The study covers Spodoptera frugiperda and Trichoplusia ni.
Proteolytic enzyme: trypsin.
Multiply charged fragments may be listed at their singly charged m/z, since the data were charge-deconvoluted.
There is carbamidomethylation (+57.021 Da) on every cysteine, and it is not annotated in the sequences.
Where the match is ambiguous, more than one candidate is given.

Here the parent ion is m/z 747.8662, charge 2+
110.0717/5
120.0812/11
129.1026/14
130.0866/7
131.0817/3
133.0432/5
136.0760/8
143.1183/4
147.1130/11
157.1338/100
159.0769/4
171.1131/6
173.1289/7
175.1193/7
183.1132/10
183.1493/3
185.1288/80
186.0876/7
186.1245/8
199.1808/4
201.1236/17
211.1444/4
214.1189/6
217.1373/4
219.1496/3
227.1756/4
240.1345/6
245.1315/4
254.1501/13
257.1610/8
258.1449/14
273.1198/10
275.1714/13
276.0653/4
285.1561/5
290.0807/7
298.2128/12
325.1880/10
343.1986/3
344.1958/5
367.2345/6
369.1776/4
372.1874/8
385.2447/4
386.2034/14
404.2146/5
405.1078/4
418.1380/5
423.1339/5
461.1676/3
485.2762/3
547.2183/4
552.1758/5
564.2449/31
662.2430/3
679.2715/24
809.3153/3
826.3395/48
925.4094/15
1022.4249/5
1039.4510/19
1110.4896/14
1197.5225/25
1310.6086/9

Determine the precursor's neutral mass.
1493.718 Da, from (m/z − 1.00728) × 2.

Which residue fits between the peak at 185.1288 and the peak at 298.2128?
Peak-to-peak difference 113.0840; matches leucine or isoleucine (L/I), residue mass 113.0841.

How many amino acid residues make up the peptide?
Length: 13 residues.

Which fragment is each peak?
y1 +K (147.1130); y2 +Q (275.1714); y3 +E (404.2146); y4 +C (564.2449); y5 +D (679.2715); y6 +F (826.3395); y7 +V (925.4094); y8 +N (1039.4510); y9 +A (1110.4896); y10 +S (1197.5225); y11 +L (1310.6086); b2 +AI (185.1288); b3 +L (298.2128); b4 +S (385.2447); y1-H2O (129.1026); y1-NH3 (130.0866); y2-H2O (257.1610); y2-NH3 (258.1449); y3-H2O (386.2034); y4-NH3 (547.2183); y5-NH3 (662.2430); y6-NH3 (809.3153); y8-NH3 (1022.4249); b4-H2O (367.2345); a2 (157.1338); int SA-CO (131.0817); int SA (159.0769); int LS-CO (173.1289); int LS-H2O (183.1132); int AN (186.0876); int NV-CO (186.1245); int IL-CO (199.1808); int LS (201.1236); int NV (214.1189); int IL (227.1756); int SAN (273.1198); int DC (276.0653); int ANV (285.1561); int CE (290.0807); int SANV (372.1874); int DCE (405.1078); int CEQ (418.1380); int FDC (423.1339); int FDCE (552.1758); F immonium (120.0812); C(cam) immonium (133.0432)

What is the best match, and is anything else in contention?
AILSANVFDCEQK (prob. 0.99)

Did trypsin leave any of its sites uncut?
None present.

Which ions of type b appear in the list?
b2, b3 and b4.

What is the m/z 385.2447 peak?
Peak m/z 385.2447 -> b4: the first 4 residues (AILS), charge 1+.